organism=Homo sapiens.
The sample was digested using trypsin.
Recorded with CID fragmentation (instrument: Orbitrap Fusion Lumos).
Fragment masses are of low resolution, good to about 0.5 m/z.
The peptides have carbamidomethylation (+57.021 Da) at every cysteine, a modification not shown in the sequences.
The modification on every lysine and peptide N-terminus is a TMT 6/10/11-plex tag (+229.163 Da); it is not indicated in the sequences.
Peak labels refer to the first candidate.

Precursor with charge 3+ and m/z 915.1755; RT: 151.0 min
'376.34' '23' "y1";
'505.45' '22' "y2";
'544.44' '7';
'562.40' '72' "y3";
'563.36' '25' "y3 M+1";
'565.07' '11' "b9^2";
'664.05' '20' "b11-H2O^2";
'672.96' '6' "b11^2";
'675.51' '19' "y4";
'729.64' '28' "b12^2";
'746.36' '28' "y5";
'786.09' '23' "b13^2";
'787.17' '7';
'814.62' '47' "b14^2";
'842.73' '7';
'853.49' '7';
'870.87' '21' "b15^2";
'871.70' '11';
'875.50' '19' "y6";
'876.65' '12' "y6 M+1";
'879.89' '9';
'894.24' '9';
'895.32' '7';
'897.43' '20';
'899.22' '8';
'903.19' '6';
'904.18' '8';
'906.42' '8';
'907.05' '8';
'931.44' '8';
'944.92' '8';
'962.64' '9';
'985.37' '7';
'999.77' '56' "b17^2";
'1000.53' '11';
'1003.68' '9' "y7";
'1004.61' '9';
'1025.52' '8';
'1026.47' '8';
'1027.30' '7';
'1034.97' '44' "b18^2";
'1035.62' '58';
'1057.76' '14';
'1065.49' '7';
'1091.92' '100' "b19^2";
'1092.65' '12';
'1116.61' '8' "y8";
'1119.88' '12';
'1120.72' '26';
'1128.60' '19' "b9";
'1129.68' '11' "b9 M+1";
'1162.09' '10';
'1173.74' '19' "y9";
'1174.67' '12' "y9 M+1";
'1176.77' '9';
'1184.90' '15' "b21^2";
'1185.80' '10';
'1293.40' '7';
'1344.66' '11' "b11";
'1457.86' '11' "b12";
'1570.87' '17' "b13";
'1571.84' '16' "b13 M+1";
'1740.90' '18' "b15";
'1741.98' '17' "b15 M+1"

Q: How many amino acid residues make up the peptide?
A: The peptide is 22 residues long.

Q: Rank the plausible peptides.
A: SALAQEDLASEILGLQEAIGEK, probability 0.99

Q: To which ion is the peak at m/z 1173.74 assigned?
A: You are looking at y9 at m/z 1173.74, which corresponds to the last 9 residues (GLQEAIGEK), charge 1+.

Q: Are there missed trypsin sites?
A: Zero missed sites.

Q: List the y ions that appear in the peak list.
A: y1, y2, y3, y4, y5, y6, y7, y8 and y9.

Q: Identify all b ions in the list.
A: b9, b11, b12, b13, b14, b15, b17, b18, b19 and b21.